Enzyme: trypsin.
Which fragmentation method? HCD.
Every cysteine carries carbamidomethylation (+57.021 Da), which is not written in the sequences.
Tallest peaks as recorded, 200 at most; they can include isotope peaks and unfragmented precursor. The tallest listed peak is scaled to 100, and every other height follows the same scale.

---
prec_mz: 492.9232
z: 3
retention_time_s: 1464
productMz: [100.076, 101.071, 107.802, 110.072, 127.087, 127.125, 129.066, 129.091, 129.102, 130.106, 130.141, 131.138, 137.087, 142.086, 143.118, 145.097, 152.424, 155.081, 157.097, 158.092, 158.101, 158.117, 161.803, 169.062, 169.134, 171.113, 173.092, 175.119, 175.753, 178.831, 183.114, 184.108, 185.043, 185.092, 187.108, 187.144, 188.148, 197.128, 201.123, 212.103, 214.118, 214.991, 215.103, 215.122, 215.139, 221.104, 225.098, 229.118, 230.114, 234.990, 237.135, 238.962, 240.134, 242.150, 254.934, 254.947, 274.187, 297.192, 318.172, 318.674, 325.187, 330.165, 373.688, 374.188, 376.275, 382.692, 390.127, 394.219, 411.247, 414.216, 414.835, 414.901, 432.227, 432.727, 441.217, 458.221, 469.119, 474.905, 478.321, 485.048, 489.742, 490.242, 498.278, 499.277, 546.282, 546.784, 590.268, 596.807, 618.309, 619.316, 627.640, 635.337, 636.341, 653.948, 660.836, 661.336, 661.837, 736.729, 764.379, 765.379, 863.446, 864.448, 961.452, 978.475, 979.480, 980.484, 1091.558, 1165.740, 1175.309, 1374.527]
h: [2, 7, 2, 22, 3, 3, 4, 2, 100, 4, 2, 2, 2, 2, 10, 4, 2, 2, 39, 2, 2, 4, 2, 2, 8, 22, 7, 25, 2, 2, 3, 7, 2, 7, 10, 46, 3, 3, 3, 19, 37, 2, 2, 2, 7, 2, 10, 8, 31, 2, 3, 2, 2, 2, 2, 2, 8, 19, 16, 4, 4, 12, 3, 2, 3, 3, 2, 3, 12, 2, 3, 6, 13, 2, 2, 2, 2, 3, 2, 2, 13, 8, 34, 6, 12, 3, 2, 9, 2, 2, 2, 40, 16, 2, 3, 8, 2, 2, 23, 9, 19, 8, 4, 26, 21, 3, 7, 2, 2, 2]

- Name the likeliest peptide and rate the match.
  - [Carbamyl]-LGATIDVEHSHVR, probability 0.99

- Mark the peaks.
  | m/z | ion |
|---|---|
| 101.071 | int GA-CO |
| 110.072 | immonium H |
| 129.066 | int GA |
| 129.102 | a1 |
| 130.106 | a1 13C |
| 145.097 | int AT-CO |
| 155.081 | int AT-H2O |
| 157.097 | b1 |
| 158.092 | y1-NH3 |
| 158.101 | b1 13C |
| 173.092 | int AT |
| 175.119 | y1 |
| 187.108 | int DV-CO |
| 187.144 | int TI-CO |
| 188.148 | int TI-CO 13C |
| 197.128 | int TI-H2O |
| 201.123 | int ID-CO |
| 212.103 | int GAT-H2O |
| 214.118 | b2 |
| 215.103 | int DV |
| 215.122 | b2 13C |
| 215.139 | int TI |
| 225.098 | int HS |
| 229.118 | int ID |
| 230.114 | int GAT |
| 237.135 | int HV |
| 274.187 | y2 |
| 318.172 | y5++ |
| 318.674 | y5++ 13C |
| 330.165 | int TID |
| 373.688 | y6-H2O++ |
| 374.188 | y6-H2O++ 13C |
| 382.692 | y6++ |
| 394.219 | y3-NH3 |
| 411.247 | y3 |
| 432.227 | y7++ |
| 432.727 | y7++ 13C |
| 489.742 | y8++ |
| 490.242 | y8++ 13C |
| 498.278 | y4 |
| 499.277 | y4 13C |
| 546.282 | y9++ |
| 546.784 | y9++ 13C |
| 596.807 | y10++ |
| 618.309 | y5-NH3 |
| 635.337 | y5 |
| 636.341 | y5 13C |
| 660.836 | y12++ |
| 764.379 | y6 |
| 765.379 | y6 13C |
| 863.446 | y7 |
| 864.448 | y7 13C |
| 961.452 | y8-NH3 |
| 978.475 | y8 |
| 979.480 | y8 13C |
| 980.484 | y8 13C2 |
| 1091.558 | y9 |

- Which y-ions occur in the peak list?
  y1, y2, y3, y4, y5, y6, y7, y8, y9, y10 and y12.

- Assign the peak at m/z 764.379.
  The annotation at m/z 764.379 is y6, which stands for the last 6 residues (EHSHVR), charge 1+.

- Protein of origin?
  Ras-related GTP-binding protein A (RRAGA, Q7L523), residues 39 to 51.

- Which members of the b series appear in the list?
  b1 and b2.